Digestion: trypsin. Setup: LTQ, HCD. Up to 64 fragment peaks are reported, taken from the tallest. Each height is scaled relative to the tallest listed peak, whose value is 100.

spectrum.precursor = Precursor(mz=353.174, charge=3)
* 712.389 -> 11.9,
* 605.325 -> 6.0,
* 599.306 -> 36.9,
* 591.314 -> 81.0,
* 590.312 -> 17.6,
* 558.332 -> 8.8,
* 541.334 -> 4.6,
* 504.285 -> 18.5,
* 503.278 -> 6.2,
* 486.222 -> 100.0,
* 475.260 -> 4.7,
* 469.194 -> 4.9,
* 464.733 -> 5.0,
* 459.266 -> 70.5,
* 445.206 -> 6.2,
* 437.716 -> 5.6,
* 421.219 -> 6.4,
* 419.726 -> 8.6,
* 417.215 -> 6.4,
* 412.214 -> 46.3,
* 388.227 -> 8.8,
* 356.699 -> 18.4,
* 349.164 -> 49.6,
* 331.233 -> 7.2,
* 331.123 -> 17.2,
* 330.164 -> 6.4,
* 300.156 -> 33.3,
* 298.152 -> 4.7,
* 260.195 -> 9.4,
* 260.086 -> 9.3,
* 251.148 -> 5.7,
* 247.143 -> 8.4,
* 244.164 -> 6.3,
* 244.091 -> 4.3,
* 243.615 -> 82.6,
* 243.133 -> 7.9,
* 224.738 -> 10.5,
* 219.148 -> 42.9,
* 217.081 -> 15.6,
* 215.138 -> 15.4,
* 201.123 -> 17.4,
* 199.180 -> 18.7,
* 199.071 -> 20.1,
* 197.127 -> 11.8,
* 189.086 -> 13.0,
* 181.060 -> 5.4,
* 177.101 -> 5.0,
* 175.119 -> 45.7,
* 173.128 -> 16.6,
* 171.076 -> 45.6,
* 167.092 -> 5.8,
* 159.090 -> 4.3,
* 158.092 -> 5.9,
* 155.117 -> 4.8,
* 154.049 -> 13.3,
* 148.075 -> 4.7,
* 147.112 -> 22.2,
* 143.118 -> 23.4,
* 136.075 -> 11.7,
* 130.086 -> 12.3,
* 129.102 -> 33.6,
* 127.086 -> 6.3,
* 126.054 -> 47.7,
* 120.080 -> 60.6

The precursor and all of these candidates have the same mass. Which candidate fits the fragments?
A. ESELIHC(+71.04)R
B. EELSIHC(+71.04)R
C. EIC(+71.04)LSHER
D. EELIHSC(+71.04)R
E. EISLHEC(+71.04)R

A
Matched b and y ions stand at 11 for A, 7 for B, 3 for C, 3 for D and 5 for E.

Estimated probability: 0.90
Annotated peaks:
* 158.092 = y1-NH3
* 175.119 = y1
* 189.086 = a2
* 199.071 = b2-H2O
* 217.081 = b2
* 243.615 = y3++
* 300.156 = y4++
* 330.164 = int. SEL
* 349.164 = y2
* 356.699 = y5++
* 412.214 = y6-H2O++
* 421.219 = y6++
* 464.733 = y7++
* 469.194 = y3-NH3
* 486.222 = y3
* 599.306 = y4
* 712.389 = y5